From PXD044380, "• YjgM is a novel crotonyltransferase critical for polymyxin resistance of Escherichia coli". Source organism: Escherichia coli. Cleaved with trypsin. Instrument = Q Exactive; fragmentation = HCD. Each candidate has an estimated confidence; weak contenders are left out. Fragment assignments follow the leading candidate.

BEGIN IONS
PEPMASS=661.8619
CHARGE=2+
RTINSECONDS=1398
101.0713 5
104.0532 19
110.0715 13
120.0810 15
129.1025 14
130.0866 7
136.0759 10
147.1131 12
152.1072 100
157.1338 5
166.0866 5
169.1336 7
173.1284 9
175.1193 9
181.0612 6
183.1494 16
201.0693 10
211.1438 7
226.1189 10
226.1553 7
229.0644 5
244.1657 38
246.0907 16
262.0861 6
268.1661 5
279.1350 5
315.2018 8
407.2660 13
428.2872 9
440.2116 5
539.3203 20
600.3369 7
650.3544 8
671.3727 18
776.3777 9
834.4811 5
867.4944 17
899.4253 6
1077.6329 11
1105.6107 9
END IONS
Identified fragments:
- 147.1131: y1 +K
- 244.1657: y2 +P
- 315.2018: y3 +A
- 428.2872: y4 +I
- 600.3369: y6 +GD
- 671.3727: y7 +A
- 867.4944: y8 +K(cr)
- 1077.6329: y10 +PL
- 539.3203: y10++
- 246.0907: b2 +MN
- 129.1025: y1-H2O
- 130.0866: y1-NH3
- 226.1553: y2-H2O
- 229.0644: b2-NH3
- 407.2660: internal PLK(cr)
- 440.2116: internal K(cr)AGD
- 650.3544: internal PLK(cr)AGD
- 104.0532: Imm-M
Leading candidate: MNPLK(cr)AGDIAPK - very high
Formula: C59H99N15O17S
Intensity explained: 46%
Cleavages seen: 8 of 11
Protein: Putative peroxiredoxin bcp (bcp, P0AE54)